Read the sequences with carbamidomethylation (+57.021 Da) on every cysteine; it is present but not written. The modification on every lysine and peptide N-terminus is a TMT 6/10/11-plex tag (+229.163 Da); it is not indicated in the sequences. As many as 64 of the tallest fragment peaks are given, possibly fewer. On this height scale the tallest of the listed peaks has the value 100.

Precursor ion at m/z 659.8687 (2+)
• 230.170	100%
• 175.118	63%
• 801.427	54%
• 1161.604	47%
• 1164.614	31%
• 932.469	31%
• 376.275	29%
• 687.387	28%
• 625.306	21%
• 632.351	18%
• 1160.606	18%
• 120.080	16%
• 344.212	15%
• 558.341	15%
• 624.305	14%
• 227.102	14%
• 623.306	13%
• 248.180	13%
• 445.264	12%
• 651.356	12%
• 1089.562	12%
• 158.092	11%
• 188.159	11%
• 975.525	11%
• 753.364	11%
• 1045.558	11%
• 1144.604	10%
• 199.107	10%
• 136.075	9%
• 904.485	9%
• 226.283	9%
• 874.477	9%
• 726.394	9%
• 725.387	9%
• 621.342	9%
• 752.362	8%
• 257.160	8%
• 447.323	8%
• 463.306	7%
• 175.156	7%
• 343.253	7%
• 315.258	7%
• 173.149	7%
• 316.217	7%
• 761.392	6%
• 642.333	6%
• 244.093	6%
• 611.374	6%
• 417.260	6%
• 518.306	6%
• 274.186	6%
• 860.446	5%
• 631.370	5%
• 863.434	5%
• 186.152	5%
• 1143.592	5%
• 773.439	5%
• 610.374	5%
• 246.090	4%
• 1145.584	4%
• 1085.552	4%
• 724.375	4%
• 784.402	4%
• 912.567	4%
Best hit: NTLENMLVR
Match confidence: near certain
Other contenders: none
PTMs: only the fixed ones; Elemental formula: C53[13C]4H100N15[15N]O17S; Theoretical neutral mass: 1317.7278 Da; Error: -3.7 ppm; Share of listed intensity explained: 50%; Bond coverage: 8 of 8; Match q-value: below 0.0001; Source protein: Zinc finger MYM-type protein 2 (ZMYM2, Q9UBW7); Position in protein: 1349-1357; Species: Homo sapiens; Observed mass: 1317.723 Da; Order taken from the database: none
Matched peaks: 175.118: y(1), 274.186: y(2), 518.306: y(4), 632.351: y(5), 761.392: y(6), 874.477: y(7), 975.525: y(8), 344.212: b(1), 445.264: b(2), 558.341: b(3), 687.387: b(4), 801.427: b(5), 932.469: b(6), 1045.558: b(7), 1144.604: b(8), 158.092: y(1)-NH3, 257.160: y(2)-NH3, 784.402: b(5)-NH3, 316.217: a(1), 417.260: a(2), 651.356: prec-NH3^2, 230.170: intact tag

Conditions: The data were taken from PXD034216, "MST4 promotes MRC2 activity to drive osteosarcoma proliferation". The sample under study is from Homo sapiens. Conditions of this sample: strain: SaOS-2; material: osteosarcoma cells; tmt mix: MST4 overexpression and empty vector control, three replicates each. The enzyme used for digestion was trypsin. Instrument = Orbitrap Fusion; fragmentation = HCD.